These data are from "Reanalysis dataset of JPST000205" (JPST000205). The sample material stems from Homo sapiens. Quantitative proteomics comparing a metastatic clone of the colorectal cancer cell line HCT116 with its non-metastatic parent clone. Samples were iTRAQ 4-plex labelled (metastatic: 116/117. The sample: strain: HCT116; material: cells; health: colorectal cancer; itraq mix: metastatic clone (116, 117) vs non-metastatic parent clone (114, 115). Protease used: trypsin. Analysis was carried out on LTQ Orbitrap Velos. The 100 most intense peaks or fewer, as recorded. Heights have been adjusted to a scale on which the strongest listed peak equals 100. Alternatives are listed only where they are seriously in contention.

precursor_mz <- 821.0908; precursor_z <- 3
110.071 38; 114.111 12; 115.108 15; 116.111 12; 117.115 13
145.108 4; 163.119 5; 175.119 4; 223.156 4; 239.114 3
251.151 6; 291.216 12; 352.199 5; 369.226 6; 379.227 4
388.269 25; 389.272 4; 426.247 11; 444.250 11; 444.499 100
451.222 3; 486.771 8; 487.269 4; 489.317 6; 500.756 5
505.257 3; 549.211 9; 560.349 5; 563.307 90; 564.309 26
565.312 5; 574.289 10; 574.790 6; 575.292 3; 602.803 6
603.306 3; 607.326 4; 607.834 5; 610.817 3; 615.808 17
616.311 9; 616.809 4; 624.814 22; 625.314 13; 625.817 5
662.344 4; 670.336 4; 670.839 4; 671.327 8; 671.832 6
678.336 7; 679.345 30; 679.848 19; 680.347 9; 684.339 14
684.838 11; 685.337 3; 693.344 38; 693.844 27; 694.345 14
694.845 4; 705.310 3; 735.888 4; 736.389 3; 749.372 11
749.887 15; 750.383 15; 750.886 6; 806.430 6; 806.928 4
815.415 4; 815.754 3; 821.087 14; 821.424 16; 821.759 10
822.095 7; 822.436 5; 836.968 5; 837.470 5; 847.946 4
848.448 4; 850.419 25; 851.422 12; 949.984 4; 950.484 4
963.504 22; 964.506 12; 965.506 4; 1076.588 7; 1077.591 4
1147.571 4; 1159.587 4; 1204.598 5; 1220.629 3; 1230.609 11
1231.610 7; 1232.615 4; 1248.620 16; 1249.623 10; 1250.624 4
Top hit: (itraq4)-C(cam)EDRPVVFTHLLTADHGPPR - 99%
Modifications: an iTRAQ 4-plex tag on the N-terminus and carbamidomethylation on C1
Matched intensity: 70%
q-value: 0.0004
From protein: UPF0598 protein C8orf82 (C8orf82, Q6P1X6)
Residues the ladder does not order: C1-D3, P5-V6
Explained peaks:
  110.071 imm(H)
  114.111 reporter
  115.108 reporter
  116.111 reporter
  117.115 reporter
  145.108 cleaved tag
  175.119 y1
  223.156 internal-HL-28
  239.114 internal-TH
  251.151 internal-HL
  352.199 y3-17
  369.226 y3
  426.247 y4
  451.222 b6^2
  500.756 b7^2
  549.211 b3
  563.307 y5
  564.309 y5 isotope
  565.312 y5 2nd isotope
  574.289 b8^2
  574.790 b8^2 isotope
  575.292 b8^2 2nd isotope
  607.326 y11^2
  607.834 y11^2 isotope
  615.808 b9-18^2
  616.311 b9-18^2 isotope
  616.809 b9-18^2 2nd isotope
  624.814 b9^2
  625.314 b9^2 isotope
  625.817 b9^2 2nd isotope
  678.336 y6
  684.339 b10-18^2
  684.838 b10-18^2 isotope
  685.337 b10-18^2 2nd isotope
  693.344 b10^2
  693.844 b10^2 isotope
  694.345 b10^2 2nd isotope
  694.845 b10^2 3rd isotope
  705.310 b4
  749.372 y7
  749.887 b11^2
  750.383 b11^2 isotope
  750.886 b11^2 2nd isotope
  806.430 b12^2
  806.928 b12^2 isotope
  821.087 prec^3
  821.424 prec^3 isotope
  821.759 prec^3 2nd isotope
  822.095 prec^3 3rd isotope
  847.946 b13-18^2
  848.448 b13-18^2 isotope
  850.419 y8
  851.422 y8 isotope
  949.984 b15^2
  950.484 b15^2 isotope
  963.504 y9
  964.506 y9 isotope
  965.506 y9 2nd isotope
  1076.588 y10
  1077.591 y10 isotope
  1147.571 b8
  1220.629 a9
  1230.609 b9-18
  1231.610 b9-18 isotope
  1232.615 b9-18 2nd isotope
  1248.620 b9
  1249.623 b9 isotope
  1250.624 b9 2nd isotope